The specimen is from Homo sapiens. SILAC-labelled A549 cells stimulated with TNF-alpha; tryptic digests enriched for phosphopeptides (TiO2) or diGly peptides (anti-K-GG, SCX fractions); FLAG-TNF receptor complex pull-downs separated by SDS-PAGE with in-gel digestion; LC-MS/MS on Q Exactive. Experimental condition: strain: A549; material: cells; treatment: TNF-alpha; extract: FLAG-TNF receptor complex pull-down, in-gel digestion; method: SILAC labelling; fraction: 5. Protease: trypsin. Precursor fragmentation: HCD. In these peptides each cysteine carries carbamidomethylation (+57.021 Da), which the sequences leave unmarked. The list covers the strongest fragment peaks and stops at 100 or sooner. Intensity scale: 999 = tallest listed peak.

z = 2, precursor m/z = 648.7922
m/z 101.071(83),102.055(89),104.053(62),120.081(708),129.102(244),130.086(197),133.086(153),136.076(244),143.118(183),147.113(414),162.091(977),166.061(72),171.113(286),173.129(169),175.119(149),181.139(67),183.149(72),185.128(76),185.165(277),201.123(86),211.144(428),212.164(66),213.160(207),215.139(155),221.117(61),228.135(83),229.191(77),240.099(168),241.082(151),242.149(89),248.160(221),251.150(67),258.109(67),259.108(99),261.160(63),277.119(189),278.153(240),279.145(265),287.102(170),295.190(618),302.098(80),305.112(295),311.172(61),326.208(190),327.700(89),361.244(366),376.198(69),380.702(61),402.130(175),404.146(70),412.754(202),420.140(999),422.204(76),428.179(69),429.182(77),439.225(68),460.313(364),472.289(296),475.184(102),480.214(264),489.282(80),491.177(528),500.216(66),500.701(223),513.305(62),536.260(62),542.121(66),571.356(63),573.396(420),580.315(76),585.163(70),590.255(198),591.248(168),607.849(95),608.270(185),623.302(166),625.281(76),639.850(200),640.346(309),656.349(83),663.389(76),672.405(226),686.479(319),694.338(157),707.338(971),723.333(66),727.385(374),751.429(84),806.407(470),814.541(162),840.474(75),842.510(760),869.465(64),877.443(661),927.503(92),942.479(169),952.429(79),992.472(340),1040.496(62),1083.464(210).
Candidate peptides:
1) [Acetyl]-FDDAVVQSDMK: 99%
Mods: acetylation on the N-terminus
Calculated monoisotopic mass: 1295.5704 Da
Protein match: Heat shock cognate 71 kDa protein (HSPA8, P11142)
Taxon: Homo sapiens
Residues whose order the peaks leave open: F1-D2, S8-D9
Peak annotations:
* 420.140 = b3
* 162.091 = a1
* 707.338 = y6
* 120.081 = F immonium
* 877.443 = y8
* 491.177 = b4
* 806.407 = y7
* 147.113 = y1
* 992.472 = y9
* 305.112 = b2
* 171.113 = int(AV)
* 480.214 = y4
* 129.102 = y1-H2O
* 278.153 = y2
* 130.086 = y1-NH3
* 277.119 = a2
* 608.270 = y5
* 143.118 = int(AV-CO)
* 402.130 = b3-H2O
* 287.102 = b2-H2O
* 591.248 = y5-NH3
* 228.135 = int(VQ)
* 101.071 = Q immonium
* 302.098 = int(DDA)
* 439.225 = y8++
* 104.053 = M immonium